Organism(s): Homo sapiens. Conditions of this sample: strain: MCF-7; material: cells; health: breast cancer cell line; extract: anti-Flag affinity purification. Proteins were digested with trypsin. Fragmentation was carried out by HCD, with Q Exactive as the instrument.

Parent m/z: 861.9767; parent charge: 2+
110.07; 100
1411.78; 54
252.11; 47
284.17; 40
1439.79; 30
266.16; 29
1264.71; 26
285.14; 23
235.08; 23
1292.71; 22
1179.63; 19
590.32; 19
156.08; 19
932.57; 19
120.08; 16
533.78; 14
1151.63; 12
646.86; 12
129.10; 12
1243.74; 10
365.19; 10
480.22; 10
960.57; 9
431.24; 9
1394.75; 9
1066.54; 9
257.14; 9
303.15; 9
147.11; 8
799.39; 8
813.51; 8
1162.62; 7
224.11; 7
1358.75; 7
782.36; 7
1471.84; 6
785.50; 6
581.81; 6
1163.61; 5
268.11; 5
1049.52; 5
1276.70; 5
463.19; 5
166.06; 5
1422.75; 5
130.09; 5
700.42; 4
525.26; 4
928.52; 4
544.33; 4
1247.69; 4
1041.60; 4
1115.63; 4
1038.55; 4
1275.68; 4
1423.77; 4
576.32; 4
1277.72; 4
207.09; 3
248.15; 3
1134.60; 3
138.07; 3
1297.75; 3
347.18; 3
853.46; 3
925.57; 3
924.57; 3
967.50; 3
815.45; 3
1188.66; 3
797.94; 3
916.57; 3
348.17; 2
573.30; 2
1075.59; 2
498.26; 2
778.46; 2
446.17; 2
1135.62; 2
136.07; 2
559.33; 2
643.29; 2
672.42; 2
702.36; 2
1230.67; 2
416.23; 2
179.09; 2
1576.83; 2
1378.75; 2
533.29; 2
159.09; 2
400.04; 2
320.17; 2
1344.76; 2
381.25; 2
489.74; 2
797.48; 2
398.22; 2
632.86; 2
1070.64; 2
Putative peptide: NHLDYRPVALLFHK, probability 0.99
PTMs: none
Elemental formula: C81H123N23O19
Precursor mass error: +1.3 ppm
Share of listed intensity explained: 77%
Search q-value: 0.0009
Protein: Phosphatidylinositol 3,4,5-trisphosphate 3-phosphatase and dual-specificity protein phosphatase PTEN (PTEN, P60484)
Order taken from the database: N1-H2, P7-V8
Ions assigned: 110.07 imm H | 1411.78 a12 | 252.11 b2 | 284.17 y2 | 1439.79 b12 | 266.16 y2-H2O | 1264.71 a11 | 285.14 FH internal | 235.08 b2-NH3 | 1292.71 b11 | 1179.63 b10 | 590.32 b10(2+) | 120.08 imm F | 533.78 b9(2+) | 1151.63 a10 | 646.86 b11(2+) | 129.10 y1-H2O | 1243.74 y10 | 365.19 b3 | 480.22 b4 | 431.24 y3 | 1066.54 b9 | 257.14 FH-CO internal | 147.11 y1 | 799.39 b6 | 224.11 a2 | 1358.75 y11 | 782.36 b6-NH3 | 1471.84 y12 | 581.81 b10-NH3(2+) | 1049.52 b9-NH3 | 1276.70 b11-NH3 isotope | 463.19 b4-NH3 | 1422.75 b12-NH3 | 130.09 y1-NH3 | 525.26 b9-NH3(2+) | 544.33 y4 | 1038.55 a9 | 1275.68 b11-NH3 | 347.18 b3-H2O | 853.46 parent-NH3(2+) | 925.57 y8 isotope | 924.57 y8 | 348.17 b3-NH3 | 498.26 b8(2+) | 136.07 imm Y | 643.29 b5 | 1576.83 b13 | 320.17 YR internal | 381.25 PVAL internal | 489.74 b8-NH3(2+)